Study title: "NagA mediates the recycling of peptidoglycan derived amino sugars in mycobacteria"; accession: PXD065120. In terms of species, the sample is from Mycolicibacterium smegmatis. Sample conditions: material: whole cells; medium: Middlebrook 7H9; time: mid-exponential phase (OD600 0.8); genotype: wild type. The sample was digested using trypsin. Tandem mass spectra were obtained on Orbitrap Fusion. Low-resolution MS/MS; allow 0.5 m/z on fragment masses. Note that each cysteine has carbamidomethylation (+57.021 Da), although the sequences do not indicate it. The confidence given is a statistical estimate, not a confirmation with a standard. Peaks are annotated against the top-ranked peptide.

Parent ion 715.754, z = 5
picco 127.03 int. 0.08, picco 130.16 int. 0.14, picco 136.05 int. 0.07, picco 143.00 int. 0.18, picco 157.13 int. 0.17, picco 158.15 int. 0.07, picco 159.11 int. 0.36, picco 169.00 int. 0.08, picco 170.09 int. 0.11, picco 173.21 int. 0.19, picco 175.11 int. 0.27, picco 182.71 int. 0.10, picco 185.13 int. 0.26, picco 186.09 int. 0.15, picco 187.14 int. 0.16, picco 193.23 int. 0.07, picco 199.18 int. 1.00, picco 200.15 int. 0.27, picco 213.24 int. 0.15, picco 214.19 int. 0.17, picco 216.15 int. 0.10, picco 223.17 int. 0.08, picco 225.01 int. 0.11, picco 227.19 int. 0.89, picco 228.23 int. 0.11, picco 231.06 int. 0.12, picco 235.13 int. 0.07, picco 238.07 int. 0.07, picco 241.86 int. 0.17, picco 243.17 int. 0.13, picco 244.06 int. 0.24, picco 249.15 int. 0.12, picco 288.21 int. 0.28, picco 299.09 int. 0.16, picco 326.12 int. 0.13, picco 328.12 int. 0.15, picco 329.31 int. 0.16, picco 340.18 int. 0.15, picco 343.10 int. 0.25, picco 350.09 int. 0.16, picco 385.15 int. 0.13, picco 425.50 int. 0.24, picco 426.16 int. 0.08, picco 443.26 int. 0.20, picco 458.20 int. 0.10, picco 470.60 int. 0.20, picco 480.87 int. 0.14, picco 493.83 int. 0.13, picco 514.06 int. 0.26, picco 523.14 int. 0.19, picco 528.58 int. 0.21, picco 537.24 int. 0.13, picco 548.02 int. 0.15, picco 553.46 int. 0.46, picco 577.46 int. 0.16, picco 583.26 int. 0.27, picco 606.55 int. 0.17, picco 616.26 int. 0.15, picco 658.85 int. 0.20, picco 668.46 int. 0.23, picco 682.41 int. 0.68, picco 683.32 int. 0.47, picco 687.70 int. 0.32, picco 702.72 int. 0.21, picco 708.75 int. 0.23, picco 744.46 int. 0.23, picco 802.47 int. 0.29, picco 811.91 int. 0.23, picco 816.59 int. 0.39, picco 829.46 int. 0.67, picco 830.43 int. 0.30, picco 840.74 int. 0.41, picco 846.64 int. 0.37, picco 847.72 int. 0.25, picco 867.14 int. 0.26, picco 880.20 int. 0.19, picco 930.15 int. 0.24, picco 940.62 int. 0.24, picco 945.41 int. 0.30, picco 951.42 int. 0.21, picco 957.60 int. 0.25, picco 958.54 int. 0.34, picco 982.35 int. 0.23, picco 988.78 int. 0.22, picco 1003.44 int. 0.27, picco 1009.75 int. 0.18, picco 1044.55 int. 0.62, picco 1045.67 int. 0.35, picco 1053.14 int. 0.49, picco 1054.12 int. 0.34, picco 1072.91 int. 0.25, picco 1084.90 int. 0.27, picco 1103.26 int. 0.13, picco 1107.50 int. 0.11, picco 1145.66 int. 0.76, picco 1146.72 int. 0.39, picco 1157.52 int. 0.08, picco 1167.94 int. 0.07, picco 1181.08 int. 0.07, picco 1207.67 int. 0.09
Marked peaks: y1 = 175.11, y2 = 288.21, y3^2+ = 213.24, y4 = 553.46, y6 = 829.46, y7 = 957.60, y8 = 1044.55, y9 = 1145.66, y13^2+ = 744.46, b2 = 227.19, y1-18 = 157.13, a2 = 199.18, y5 or b6 = 682.41, imm W = 159.11, y6 isotope = 830.43, y8 isotope = 1045.67, y9 isotope = 1146.72
Likeliest peptide: ILVNELAMRPHNSGHWTMDGAVTSQFEQHLR, 99%
Matched intensity: 33%
Backbone bonds with an ion: 10 of 30
Organism: Mycolicibacterium smegmatis
Order taken from the database: V3-M18, D19-V22, F26-E27